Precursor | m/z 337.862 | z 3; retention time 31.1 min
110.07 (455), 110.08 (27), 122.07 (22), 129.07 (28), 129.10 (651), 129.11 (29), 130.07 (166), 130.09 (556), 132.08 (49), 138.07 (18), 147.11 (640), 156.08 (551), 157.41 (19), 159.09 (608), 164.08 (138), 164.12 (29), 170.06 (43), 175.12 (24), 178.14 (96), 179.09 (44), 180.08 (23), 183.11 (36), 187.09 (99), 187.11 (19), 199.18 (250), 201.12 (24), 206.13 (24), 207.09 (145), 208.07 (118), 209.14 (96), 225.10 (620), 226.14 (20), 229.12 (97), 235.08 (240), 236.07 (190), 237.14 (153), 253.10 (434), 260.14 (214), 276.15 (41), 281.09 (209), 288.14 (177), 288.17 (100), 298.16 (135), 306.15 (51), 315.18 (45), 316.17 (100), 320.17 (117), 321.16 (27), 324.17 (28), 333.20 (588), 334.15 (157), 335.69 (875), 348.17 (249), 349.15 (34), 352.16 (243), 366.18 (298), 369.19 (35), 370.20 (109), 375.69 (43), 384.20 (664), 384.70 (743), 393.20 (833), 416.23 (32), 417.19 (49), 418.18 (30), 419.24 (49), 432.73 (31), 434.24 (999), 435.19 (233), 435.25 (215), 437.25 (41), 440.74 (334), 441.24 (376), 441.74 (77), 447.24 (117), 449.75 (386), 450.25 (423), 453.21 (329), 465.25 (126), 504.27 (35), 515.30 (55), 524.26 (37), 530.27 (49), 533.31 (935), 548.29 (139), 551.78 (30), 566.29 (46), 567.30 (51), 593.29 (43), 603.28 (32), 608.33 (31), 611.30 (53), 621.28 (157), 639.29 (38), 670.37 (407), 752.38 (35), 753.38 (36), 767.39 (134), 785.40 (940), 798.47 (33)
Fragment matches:
- 147.11: y1 +K
- 333.20: y2 +W
- 434.24: y3 +T
- 533.31: y4 +V
- 670.37: y5 +H
- 335.69: y5++
- 785.40: y6 +N[Deamidated]
- 393.20: y6++
- 449.75: y7++ +L
- 129.10: y1-H2O
- 130.09: y1-NH3
- 315.18: y2-H2O
- 316.17: y2-NH3
- 416.23: y3-H2O
- 515.30: y4-H2O
- 767.39: y6-H2O
- 384.20: y6-H2O++
- 440.74: y7-H2O++
- 199.18: a2
- 183.11: internal-VT-H2O
- 201.12: internal-VT
- 209.14: internal-HV-CO
- 225.10: internal-N[Deamidated]H-CO
- 229.12: internal-LN[Deamidated]
- 237.14: internal-HV
- 253.10: internal-N[Deamidated]H
- 260.14: internal-TW-CO
- 288.14: internal-TW
- 352.16: internal-N[Deamidated]HV
- 366.18: internal-LN[Deamidated]H
- 453.21: internal-N[Deamidated]HVT
- 465.25: internal-LN[Deamidated]HV
- 524.26: internal-HVTW
- 110.07: imm(H)
- 159.09: imm(W)
- 441.24: y7-H2O++ isotope
- 450.25: y7++ isotope
Best hit: ILN[Deamidated]HVTWK
Chance of being right: 99%
Chemical formula: C48H74N12O12
Calculated mass: 1010.5549 Da
Share of listed intensity explained: 71%
Source protein: WD repeat-containing protein WRAP73 (WRAP73, Q9P2S5)
Position in protein: 249-256
Observed mass: 1010.564 Da

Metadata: Organism: Homo sapiens. Digestion: trypsin. Peptides were fragmented with HCD.